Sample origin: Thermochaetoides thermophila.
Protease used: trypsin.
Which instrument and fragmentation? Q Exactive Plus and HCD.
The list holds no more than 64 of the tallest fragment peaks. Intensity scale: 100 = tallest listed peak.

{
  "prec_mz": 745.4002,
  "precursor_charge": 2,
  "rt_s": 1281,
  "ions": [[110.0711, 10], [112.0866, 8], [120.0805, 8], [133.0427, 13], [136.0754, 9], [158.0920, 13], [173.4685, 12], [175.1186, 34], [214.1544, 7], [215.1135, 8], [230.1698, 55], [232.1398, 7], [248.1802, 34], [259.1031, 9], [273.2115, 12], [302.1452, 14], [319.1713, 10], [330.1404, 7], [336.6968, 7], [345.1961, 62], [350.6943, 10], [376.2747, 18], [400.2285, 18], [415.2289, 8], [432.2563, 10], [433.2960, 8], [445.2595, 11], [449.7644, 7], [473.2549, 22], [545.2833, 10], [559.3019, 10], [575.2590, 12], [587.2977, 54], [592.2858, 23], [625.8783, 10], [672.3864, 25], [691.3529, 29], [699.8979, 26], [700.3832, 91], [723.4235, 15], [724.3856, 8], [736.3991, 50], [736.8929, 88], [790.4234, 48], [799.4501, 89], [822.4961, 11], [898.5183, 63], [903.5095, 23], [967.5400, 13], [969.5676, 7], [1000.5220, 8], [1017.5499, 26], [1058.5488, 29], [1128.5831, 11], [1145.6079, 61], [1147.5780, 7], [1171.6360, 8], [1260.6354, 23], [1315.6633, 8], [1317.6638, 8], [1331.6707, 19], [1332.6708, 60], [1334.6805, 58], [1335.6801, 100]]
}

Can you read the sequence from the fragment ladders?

The neutral mass is 1488.786 Da for the 2+ precursor at m/z 745.4002.

y-ion series, C-terminus onward, starting at 19.018 (water plus a proton):
y1 175.1186: +156.1008 = R
y2 232.1398: +57.0212 = G
y3 319.1713: +87.0315 = S
y4 432.2563: +113.0850 = L/I
y5 592.2858: +160.0295 = C(+57.02)
y6 691.3529: +99.0671 = V
y7 790.4234: +99.0705 = V
y8 903.5095: +113.0861 = L/I
y9 1017.5499: +114.0404 = N
y10 1145.6079: +128.0580 = Q
Remaining mass between the last y ion and MH+: 344.19 = D with the terminal +229.16

The b-ion series, read from the N-terminus, with a start of 1.007 (one proton):
b1 345.1961: +344.1888 = D with the terminal +229.16
b2 473.2549: +128.0588 = Q
b3 587.2977: +114.0428 = N
b4 700.3832: +113.0855 = L/I
b5 799.4501: +99.0669 = V
b6 898.5183: +99.0682 = V
b7 1058.5488: +160.0305 = C(+57.02)
b8 1171.6360: +113.0872 = L/I
MH+ minus water minus the last b ion: 300.15 = an unassigned stretch

Answer: the peptide is (tmt)-DQNIVVC(cam)LSGR, with calculated mass 1488.792 Da. The ladders do not distinguish L from I.

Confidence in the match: near certain
Identified fragments: 112.0866 = Imm-R-NH3, 133.0427 = Imm-C(cam), 158.0920 = y1-NH3, 175.1186 = y1, 215.1135 = y2-NH3, 230.1698 = tag ion, 232.1398 = y2, 302.1452 = y3-NH3, 319.1713 = y3, 345.1961 = b1, 415.2289 = y4-NH3, 432.2563 = y4, 445.2595 = a2, 473.2549 = b2, 559.3019 = a3, 575.2590 = y5-NH3, 587.2977 = b3, 592.2858 = y5, 672.3864 = a4, 691.3529 = y6, 700.3832 = b4, 736.3991 = precursor-H2O²⁺, 736.8929 = precursor-NH3²⁺, 790.4234 = y7, 799.4501 = b5, 898.5183 = b6, 903.5095 = y8, 1000.5220 = y9-NH3, 1017.5499 = y9, 1058.5488 = b7, 1128.5831 = y10-NH3, 1145.6079 = y10, 1171.6360 = b8